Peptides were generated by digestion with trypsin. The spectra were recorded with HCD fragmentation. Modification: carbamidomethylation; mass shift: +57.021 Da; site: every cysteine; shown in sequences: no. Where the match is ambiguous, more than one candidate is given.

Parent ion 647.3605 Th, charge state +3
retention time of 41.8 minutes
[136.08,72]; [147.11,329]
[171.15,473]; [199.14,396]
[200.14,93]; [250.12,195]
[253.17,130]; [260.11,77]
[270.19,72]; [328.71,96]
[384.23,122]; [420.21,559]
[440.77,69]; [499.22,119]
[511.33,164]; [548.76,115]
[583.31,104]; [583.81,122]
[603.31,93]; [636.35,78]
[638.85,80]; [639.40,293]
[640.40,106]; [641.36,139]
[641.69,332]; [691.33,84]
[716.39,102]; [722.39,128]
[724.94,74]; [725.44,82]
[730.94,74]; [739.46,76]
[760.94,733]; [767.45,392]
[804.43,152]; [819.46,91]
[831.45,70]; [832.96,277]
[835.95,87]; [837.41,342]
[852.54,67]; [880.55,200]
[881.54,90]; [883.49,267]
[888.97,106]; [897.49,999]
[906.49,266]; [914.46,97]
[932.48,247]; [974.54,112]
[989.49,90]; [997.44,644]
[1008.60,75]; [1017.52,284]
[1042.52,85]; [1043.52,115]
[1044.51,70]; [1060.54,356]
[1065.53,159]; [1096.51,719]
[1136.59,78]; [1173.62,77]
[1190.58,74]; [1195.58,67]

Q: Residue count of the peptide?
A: Residue count: 16.

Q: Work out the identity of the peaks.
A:
y1 147.11
b2-17 253.17
b2 270.19
b6(2+) 384.23
y4 420.21
b7(2+) 440.77
b4 511.33
b5 639.40
precursor-18(3+) 641.36
precursor-17(3+) 641.69
y6 691.33
a6 739.46
b12(2+) 760.94
b6 767.45
y7 804.43
b14(2+) 832.96
y14(2+) 835.95
a7 852.54
b7 880.55
b15-17(2+) 888.97
b15(2+) 897.49
y8-18 914.46
y8 932.48
b8 1008.60
y9-18 1042.52
y9-17 1043.52
y9 1060.54
y10 1173.62

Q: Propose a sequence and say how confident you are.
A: LRQLQQLQQLRDSGEK
Confidence in the match: 99%